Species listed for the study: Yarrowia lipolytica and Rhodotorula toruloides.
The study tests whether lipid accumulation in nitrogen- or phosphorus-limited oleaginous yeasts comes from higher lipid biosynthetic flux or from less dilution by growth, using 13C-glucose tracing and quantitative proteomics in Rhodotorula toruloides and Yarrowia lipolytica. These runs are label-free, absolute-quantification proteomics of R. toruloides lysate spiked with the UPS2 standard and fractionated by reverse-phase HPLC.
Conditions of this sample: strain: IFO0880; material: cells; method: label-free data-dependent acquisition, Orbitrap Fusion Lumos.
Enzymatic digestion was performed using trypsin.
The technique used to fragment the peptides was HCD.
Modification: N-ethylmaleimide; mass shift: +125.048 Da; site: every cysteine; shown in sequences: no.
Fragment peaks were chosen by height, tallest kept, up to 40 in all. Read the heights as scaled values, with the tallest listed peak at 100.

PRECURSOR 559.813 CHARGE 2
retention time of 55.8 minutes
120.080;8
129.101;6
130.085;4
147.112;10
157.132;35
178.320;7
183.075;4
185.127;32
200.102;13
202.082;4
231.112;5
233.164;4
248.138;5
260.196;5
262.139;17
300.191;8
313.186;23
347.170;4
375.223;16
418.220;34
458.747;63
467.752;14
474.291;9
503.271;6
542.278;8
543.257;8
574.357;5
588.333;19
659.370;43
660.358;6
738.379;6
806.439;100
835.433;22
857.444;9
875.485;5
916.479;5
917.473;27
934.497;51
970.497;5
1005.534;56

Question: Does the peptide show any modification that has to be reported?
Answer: No, nothing to report.

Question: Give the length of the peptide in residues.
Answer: It contains 10 residues.

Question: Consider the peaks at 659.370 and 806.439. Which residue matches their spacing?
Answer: The difference is 147.069, which corresponds to phenylalanine (F), residue mass 147.068.

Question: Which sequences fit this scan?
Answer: IAQFANVLDK
Estimated confidence: 0.99
Other candidates: none found

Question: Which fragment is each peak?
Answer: {"147.112": "y1", "262.139": "y2", "375.223": "y3", "474.291": "y4", "588.333": "y5", "659.370": "y6", "806.439": "y7", "934.497": "y8", "467.752": "y8^2", "1005.534": "y9", "503.271": "y9^2", "185.127": "b2", "313.186": "b3", "129.101": "y1-18", "130.085": "y1-17", "916.479": "y8-18", "917.473": "y8-17", "458.747": "y8-18^2", "157.132": "a2", "200.102": "internal-AQ", "347.170": "internal-AQF", "120.080": "imm. F"}

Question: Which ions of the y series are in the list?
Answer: y1, y2, y3, y4, y5, y6, y7, y8 and y9.

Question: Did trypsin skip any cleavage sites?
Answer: Zero.